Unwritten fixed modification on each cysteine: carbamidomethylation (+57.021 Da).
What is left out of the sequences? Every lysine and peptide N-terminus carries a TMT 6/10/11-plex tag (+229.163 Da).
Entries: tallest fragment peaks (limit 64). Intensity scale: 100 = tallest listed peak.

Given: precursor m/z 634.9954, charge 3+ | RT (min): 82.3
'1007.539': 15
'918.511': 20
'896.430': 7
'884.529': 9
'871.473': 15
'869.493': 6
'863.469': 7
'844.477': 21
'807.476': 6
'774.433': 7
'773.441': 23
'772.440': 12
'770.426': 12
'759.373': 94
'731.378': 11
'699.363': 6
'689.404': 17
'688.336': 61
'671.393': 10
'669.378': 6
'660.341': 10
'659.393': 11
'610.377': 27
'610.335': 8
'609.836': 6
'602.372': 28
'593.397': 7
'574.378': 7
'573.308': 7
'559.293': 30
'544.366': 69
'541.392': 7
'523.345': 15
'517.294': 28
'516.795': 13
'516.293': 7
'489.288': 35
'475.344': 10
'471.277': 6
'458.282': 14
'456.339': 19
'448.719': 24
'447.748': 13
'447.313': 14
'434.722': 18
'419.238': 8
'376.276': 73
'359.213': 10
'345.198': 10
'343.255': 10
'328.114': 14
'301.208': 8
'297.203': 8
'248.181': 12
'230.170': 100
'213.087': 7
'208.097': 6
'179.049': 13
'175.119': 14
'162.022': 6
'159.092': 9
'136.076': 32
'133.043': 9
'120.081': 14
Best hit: DVDEAHYAYSFK
Reliability: 99%
Chemical formula: C82[13C]8H129N17[15N]2O26
Calculated monoisotopic mass: 1901.9565 Da
Mass error: +4.1 ppm
Bonds covered: 10 of 11
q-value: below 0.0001
Organism: Mus musculus
Measured neutral mass: 1901.964 Da
Order not shown by the fragments: V2-D3
Peak labels: {"F immonium": 120.081, "Y immonium": 136.076, "tag ion": 230.170, "b1+": 345.198, "y1+": 376.276, "b6++": 448.719, "y2+": 523.345, "b3+": 559.293, "y3+": 610.377, "a4+": 660.341, "b4+": 688.336, "a5+": 731.378, "b5+": 759.373, "y4+": 773.441, "y5+": 844.477, "b6+": 896.430, "y6+": 1007.539}

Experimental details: The sample material stems from Mus musculus. Experimental condition: material: spinal cord, Triton X-100 insoluble fraction; extract: 0.5% Triton X-100 insoluble fraction. The proteins were cleaved with trypsin. Analysis was carried out on Orbitrap Fusion Lumos.